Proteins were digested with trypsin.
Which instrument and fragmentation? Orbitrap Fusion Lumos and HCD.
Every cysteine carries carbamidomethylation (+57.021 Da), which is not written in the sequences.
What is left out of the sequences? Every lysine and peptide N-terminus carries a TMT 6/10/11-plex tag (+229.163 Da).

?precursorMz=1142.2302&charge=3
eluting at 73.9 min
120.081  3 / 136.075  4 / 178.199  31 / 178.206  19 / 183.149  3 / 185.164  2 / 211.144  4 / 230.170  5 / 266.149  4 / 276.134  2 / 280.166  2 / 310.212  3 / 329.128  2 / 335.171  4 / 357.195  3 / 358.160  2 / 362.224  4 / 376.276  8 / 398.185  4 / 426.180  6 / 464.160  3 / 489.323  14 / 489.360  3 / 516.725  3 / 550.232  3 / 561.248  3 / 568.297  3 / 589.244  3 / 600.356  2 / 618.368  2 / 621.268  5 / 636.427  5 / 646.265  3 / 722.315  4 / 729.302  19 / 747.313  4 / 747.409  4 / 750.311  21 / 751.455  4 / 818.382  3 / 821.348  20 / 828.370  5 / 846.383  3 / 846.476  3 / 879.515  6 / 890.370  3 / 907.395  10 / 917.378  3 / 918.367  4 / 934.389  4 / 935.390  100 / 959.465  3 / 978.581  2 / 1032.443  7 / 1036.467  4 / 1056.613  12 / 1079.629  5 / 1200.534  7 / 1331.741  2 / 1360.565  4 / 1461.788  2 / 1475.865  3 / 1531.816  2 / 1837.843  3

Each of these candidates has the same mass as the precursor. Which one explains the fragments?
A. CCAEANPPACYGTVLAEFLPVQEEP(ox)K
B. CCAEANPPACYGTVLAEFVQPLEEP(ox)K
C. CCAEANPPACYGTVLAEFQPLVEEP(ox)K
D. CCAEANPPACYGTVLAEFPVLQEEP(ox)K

Choice C, CCAEANPPACYGTVLAEFQPLVEEP(ox)K. Matching b and y ions: 14 for A, 14 for B, 16 for C and 14 for D.

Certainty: probable, 90%
Annotation: b6 = 935.390 | b4 = 750.311 | b5 = 821.348 | y2 = 489.323 | y7 = 1056.613 | a6 = 907.395 | y1 = 376.276 | b9 = 1200.534 | b7 = 1032.443 | internal PPAC = 426.180 | b3 = 621.268 | intact tag = 230.170 | b6-NH3 = 918.367 | b10 = 1360.565 | immonium Y = 136.075 | y4 = 747.409 | internal PPA = 266.149 | internal PL = 211.144 | a4 = 722.315 | b2 = 550.232 | internal PPACY = 589.244 | internal PL-CO = 183.149 | immonium F = 120.081 | y5 = 846.476 | internal PPACYG = 646.265 | internal PLVEE = 568.297 | b6-H2O = 917.378 | internal PLV = 310.212 | y9 = 1331.741 | internal PAC = 329.128 | internal VEE = 358.160 | internal FQ = 276.134 | y11 = 1531.816 | y3 = 618.368 | y3-H2O = 600.356